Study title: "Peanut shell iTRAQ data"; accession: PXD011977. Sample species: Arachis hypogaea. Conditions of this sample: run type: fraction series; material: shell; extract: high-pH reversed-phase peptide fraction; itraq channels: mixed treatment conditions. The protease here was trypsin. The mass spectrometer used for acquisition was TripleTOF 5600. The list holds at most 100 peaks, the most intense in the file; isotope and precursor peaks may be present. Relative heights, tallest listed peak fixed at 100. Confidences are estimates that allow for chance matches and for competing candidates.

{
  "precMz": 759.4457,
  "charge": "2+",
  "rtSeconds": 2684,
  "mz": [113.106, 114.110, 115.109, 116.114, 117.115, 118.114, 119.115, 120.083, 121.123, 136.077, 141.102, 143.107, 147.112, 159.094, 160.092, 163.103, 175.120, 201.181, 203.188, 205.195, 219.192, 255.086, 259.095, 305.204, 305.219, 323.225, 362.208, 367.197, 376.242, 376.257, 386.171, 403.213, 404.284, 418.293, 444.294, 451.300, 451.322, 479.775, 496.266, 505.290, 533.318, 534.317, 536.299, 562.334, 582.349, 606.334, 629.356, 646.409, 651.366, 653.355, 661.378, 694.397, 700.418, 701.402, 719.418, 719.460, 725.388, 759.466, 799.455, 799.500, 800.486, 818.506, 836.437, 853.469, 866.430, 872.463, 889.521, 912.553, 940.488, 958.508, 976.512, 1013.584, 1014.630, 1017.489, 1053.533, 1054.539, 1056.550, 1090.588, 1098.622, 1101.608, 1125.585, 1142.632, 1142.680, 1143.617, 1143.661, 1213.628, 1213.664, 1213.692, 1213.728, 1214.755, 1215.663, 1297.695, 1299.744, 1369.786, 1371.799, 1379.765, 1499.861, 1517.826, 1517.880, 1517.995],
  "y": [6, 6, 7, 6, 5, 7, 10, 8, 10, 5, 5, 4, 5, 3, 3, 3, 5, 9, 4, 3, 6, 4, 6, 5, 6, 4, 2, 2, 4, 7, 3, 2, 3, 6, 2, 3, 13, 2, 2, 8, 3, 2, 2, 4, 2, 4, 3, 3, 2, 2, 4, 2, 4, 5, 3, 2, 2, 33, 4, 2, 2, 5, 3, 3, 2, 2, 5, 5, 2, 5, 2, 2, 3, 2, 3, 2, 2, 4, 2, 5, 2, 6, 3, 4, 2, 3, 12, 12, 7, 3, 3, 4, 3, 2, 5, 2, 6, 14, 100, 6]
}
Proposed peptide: (itraq8)-AETIVALLNNR
Probability: 90%
Modified residues: an iTRAQ 8-plex tag on the N-terminus
Formula: C59[13C]7H116N19[15N]O20
Monoisotopic mass: 1516.8880 Da
Precursor error: -7.3 ppm
Matched intensity: 40%
Cleavages seen: 8 of 10
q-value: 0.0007
Observed mass: 1516.877 Da
Stretches of unproven order: none
Ions assigned: [(113.106, "reporter"), (114.110, "reporter"), (115.109, "reporter"), (116.114, "reporter"), (117.115, "reporter"), (118.114, "reporter"), (119.115, "reporter"), (121.123, "reporter"), (175.120, "y1"), (376.257, "b1"), (386.171, "y3-NH3"), (403.213, "y3"), (505.290, "b2"), (606.334, "b3"), (700.418, "y6"), (701.402, "b4-H2O"), (719.418, "b4"), (800.486, "b5-H2O"), (818.506, "b5"), (889.521, "b6"), (912.553, "y8"), (1013.584, "y9"), (1142.632, "y10"), (1517.880, "p")]